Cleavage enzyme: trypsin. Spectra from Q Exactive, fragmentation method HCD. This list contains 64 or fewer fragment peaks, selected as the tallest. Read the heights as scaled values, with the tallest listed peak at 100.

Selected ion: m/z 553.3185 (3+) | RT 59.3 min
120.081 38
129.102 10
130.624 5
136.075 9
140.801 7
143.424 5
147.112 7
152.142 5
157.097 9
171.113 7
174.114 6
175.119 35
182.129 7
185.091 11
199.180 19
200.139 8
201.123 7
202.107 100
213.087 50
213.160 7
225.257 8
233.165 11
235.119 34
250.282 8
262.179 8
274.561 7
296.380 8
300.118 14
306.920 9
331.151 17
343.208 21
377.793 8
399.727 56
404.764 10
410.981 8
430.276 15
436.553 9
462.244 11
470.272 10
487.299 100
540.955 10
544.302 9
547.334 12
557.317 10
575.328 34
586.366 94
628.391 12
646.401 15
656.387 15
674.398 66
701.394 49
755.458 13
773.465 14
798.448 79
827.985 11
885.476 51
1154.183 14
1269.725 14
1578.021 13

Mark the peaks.
175.119 (y1 +R), 430.276 (y4 +GVV), 487.299 (y5 +G), 586.366 (y6 +V), 701.394 (y7 +D), 798.448 (y8 +P), 399.727 (y8^2), 885.476 (y9 +S), 235.119 (b2 +HP), 462.244 (b4 +NL), 575.328 (b5 +I), 674.398 (b6 +V), 773.465 (b7 +V), 470.272 (y5-NH3), 331.151 (b3-H2O), 557.317 (b5-H2O), 656.387 (b6-H2O), 755.458 (b7-H2O), 547.334 (a5), 646.401 (a6), 129.102 (int(VG-CO)), 157.097 (int(VG)), 185.091 (int(SP)), 213.087 (int(PD)), 213.160 (int(IV)), 300.118 (int(SPD))

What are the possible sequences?
HPNLIVVSPDVGGVVR, confident

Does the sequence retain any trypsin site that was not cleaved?
No site was missed.

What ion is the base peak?
The ion at m/z 487.299 is y5, corresponding to the last 5 residues (GGVVR), charge 1+.

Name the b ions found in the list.
b2, b4, b5, b6 and b7.

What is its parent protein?
Ribose-phosphate pyrophosphokinase (prs, A0A2K8UGQ2), residues 163 to 178.